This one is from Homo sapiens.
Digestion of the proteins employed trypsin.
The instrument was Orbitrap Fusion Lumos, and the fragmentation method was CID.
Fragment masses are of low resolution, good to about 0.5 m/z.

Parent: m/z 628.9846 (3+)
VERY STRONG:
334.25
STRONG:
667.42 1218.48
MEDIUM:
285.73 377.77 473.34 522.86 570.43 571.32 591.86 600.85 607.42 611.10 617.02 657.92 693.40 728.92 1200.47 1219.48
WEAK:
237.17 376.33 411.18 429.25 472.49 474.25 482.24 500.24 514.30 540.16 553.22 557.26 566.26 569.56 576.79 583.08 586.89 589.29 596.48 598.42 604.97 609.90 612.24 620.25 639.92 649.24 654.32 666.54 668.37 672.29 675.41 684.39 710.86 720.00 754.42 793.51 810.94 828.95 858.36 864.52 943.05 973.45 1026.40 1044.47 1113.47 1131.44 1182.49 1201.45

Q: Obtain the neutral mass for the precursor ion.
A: 1883.932 Da, obtained as 3 × (m/z − 1.00728).

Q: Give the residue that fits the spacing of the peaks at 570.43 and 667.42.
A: A difference of 96.99 is observed; it matches proline (P), residue mass 97.05.

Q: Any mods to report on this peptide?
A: Yes. The peptide carries the following: a TMT 6/10/11-plex tag on K17.

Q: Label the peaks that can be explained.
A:
- y1 +K[TMT6plex], 376.33
- y2 +P, 473.34
- y2(2+), 237.17
- y3 +P, 570.43
- y3(2+), 285.73
- y4 +P, 667.42
- y4(2+), 334.25
- y5 +S, 754.42
- y5(2+), 377.77
- y10(2+), 607.42
- y11(2+) +T, 657.92
- y12(2+) +A, 693.40
- y13(2+) +A, 728.92
- y15(2+) +AE, 828.95
- b6, 571.32
- b7 +T, 672.29
- b9 +GE, 858.36
- b10 +D, 973.45
- b11 +A, 1044.47
- b11(2+), 522.86
- b12 +S, 1131.44
- b13 +S, 1218.48
- b13(2+), 609.90
- b5-H2O, 482.24
- b6-H2O, 553.22
- b7-H2O, 654.32
- b12-H2O, 1113.47
- b12-H2O(2+), 557.26
- b13-H2O, 1200.47
- b13-H2O(2+), 600.85
- y2 iso1, 474.25
- y4 iso1, 668.37
- b13-H2O iso1, 1201.45
- b13 iso1, 1219.48

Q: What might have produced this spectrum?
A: EVAEAATGEDASSPPPK[TMT6plex], near certain, 99%

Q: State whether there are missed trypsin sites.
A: None were missed.

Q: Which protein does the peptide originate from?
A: Synaptic vesicle membrane protein VAT-1 homolog (VAT1, Q99536), residues 6 to 22.

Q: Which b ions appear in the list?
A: b6, b7, b9, b10, b11, b12 and b13.

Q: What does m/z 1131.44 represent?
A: m/z: 1131.44 | Ion: b12 | Description: the first 12 residues (EVAEAATGEDAS), charge 1+